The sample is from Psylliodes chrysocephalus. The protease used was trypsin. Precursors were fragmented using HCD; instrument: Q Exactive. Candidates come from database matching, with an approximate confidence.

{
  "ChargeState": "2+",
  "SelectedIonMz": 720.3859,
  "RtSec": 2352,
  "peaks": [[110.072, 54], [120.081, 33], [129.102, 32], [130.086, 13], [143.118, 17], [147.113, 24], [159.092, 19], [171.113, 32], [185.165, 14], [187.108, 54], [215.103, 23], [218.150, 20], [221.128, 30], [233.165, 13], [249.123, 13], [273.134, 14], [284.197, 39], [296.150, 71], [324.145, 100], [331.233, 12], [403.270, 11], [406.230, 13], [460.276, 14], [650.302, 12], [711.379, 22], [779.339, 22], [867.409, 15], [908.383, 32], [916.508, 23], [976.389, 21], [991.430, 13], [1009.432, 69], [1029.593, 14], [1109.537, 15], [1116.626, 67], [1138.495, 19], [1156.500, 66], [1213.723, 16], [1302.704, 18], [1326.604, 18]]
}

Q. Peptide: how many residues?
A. It has 14 residues.

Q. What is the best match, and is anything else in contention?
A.
  HWSLGGTGAIELAK	near certain, 99%

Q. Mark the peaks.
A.
324.145,b2
296.150,a2
1116.626,y12
110.072,imm H
129.102,y1-H2O
147.113,y1
916.508,y10
711.379,p-H2O++
218.150,y2
159.092,imm W
1302.704,y13
1109.537,b11
867.409,b9
460.276,y4
1029.593,y11
130.086,y1-NH3
331.233,y3
Probable second peptide in the scan: IGIFTEEEDTTGK (2+, m/z 720.35): b2 171.113, b3 284.197, y4 406.230, y6 650.302, y7 779.339, y8 908.383, y9 1009.432, y10 1156.500, y12 1326.604